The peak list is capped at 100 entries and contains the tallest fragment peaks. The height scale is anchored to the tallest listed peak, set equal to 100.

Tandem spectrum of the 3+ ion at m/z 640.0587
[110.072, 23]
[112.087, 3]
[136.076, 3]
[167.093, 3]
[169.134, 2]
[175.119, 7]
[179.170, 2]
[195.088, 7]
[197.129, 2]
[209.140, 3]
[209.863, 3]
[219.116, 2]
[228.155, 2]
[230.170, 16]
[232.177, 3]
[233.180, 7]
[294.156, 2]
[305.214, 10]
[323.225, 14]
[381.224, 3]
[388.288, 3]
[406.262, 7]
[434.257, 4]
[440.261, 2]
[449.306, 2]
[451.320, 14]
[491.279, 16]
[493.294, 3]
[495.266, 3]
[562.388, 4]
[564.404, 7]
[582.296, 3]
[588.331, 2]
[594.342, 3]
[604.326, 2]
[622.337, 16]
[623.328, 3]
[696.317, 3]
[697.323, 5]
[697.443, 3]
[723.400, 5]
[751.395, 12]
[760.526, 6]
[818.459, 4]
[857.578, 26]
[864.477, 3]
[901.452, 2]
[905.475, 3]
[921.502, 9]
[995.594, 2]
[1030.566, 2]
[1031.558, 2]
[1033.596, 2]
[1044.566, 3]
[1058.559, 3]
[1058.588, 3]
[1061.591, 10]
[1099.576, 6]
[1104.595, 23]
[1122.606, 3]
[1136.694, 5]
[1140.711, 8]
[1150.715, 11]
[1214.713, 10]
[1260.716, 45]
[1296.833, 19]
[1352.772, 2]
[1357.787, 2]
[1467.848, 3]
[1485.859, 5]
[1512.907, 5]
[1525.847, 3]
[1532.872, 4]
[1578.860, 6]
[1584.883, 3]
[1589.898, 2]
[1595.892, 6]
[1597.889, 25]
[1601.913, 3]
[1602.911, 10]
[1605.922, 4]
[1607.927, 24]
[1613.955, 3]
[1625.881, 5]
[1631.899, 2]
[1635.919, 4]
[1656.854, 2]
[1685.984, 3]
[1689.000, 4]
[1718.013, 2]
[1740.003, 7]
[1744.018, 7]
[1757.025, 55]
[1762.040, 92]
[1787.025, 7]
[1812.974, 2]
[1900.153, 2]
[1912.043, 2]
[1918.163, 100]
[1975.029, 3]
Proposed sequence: [+304.2071]-TSEPVSRPPVLK[+304.2071] [confident]
Precursor mass error: -0.1 ppm; Intensity explained: 28%; Protein match: Protein PRRC2A (PRRC2A, A0A9F5IVD2); Position in protein: 291-302; Precursor neutral mass: 1917.154 Da; Stretches of unproven order: P4-V5, S6-R7, P9-V10
Marked peaks:
451.320 y1
564.404 y2
760.526 y4
857.578 y5
1296.833 y9
1512.907 y11
406.262 b1
493.294 b2
622.337 b3
818.459 b5
1061.591 b7
1467.848 b11
604.326 b3-H2O
1044.566 b7-NH3
594.342 a3
1033.596 a7
1918.163 precursor
112.087 immonium R-NH3
305.214 whole tag

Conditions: Organism of origin: Python bivittatus. Sample details: material: heart ventricle tissue; mixed: pooled feeding timepoints (TMT multiplex). Digestion protease: trypsin. Recorded on Q Exactive HF-X. The peak lists were processed by MaxQuant, which moves fragments of known charge to their 1+ m/z.